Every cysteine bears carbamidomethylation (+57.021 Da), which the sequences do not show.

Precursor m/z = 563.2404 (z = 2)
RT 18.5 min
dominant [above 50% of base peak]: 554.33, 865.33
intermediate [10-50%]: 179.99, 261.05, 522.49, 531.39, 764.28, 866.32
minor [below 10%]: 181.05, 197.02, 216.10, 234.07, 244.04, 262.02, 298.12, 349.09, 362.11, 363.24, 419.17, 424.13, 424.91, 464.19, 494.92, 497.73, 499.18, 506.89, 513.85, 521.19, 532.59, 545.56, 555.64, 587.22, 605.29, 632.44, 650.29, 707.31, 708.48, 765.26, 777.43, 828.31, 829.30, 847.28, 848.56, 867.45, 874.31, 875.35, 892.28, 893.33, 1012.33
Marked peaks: {"y2 +SK": 234.07, "y3 +D": 349.09, "y4 +D": 464.19, "y5 +G": 521.19, "y7 +GE": 707.31, "y8 +G": 764.28, "y9 +T": 865.33, "y10 2+ +M[+15.9949]": 506.89, "b2 +LM[+15.9949]": 261.05, "b3 +T": 362.11, "b4 +G": 419.17, "b6 +GE": 605.29, "b9 +GDD": 892.28, "y9-H2O": 847.28, "y9-H2O 2+": 424.13, "y10-H2O 2+": 497.73, "b2-NH3": 244.04, "b6-H2O": 587.22, "b9-H2O": 874.31, "parent-H2O 2+": 554.33, "b3 13C": 363.24, "y7 13C": 708.48, "y8 13C": 765.26, "y9 13C": 866.32, "b9-H2O 13C": 875.35, "b9 13C": 893.33}
ID: LM[+15.9949]TGGEGDDSK (confident)
Modifications: oxidation on M2
Share of listed intensity explained: 80%
Bond coverage: 8 of 10
Species: Thermaerobacillus caldiproteolyticus
Precursor neutral mass: 1124.466 Da

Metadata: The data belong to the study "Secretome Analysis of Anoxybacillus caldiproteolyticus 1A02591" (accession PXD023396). This one is from Thermaerobacillus caldiproteolyticus. Sample conditions: strain: 1A02591; material: culture supernatant (secretome); medium: casein medium (0.3% casein, 0.2% yeast extract, artificial seawater, pH 7.5); time: 12 h growth at 55°C; extract: TCA/acetone precipitated proteins, trypsin digest; genome: JAEILW000000000. Cleavage enzyme: trypsin. The instrument in this experiment was LTQ Orbitrap Elite; ions were fragmented by CID. MS2 resolution: low (0.5 m/z tolerance).